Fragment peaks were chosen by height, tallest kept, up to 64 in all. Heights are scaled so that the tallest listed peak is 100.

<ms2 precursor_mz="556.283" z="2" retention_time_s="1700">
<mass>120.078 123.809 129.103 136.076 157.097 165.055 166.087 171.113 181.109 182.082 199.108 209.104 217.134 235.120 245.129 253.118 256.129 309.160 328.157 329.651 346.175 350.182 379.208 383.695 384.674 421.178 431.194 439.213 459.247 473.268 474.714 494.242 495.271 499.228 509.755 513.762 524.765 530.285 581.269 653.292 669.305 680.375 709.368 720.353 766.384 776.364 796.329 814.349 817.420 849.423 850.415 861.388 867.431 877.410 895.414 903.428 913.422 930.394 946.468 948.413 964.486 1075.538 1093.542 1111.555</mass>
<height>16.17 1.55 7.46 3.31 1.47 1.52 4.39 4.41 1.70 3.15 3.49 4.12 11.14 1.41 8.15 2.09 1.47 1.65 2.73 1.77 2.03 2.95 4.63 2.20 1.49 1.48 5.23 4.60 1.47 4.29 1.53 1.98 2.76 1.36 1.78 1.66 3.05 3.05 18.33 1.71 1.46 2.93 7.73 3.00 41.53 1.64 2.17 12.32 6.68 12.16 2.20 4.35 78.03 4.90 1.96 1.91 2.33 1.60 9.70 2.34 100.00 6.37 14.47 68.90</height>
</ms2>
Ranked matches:
1) FPTGKSDRGF 99%
PTMs: none; Matched intensity: 74%; Bonds covered: 8 of 9; Protein match: Exosome complex component 10 (EXOSC10, Q01780); Neutral mass: 1110.551 Da; Residues whose order the peaks leave open: R8-G9
Peak labels: {"imm. F": 120.078, "y(1)+": 166.087, "int(PT-CO)": 171.113, "int(PT)": 199.108, "a(2)+": 217.134, "b(2)+": 245.129, "int(PTG)": 256.129, "b(3)+": 346.175, "y(3)+": 379.208, "y(7)++": 383.695, "y(4)+": 494.242, "y(5)+": 581.269, "y(6)+": 709.368, "y(7)+": 766.384, "y(8)-H2O+": 849.423, "y(8)-NH3+": 850.415, "y(8)+": 867.431, "b(9)+": 946.468, "y(9)+": 964.486, "precursor+": 1111.555}

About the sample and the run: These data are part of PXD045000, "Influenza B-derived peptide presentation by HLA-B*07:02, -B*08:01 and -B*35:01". Sample source (organism): Homo sapiens. The sample: strain: C1R.B*35:01; material: B-lymphoblastoid cells; genotype: transfected with HLA-B*35:01; treatment: uninfected; extract: HLA class I peptides immunopurified with W6/32 antibody; fraction: pool 3. A protease was not used on the sample before the peptides were measured. Spectra were acquired on Q Exactive.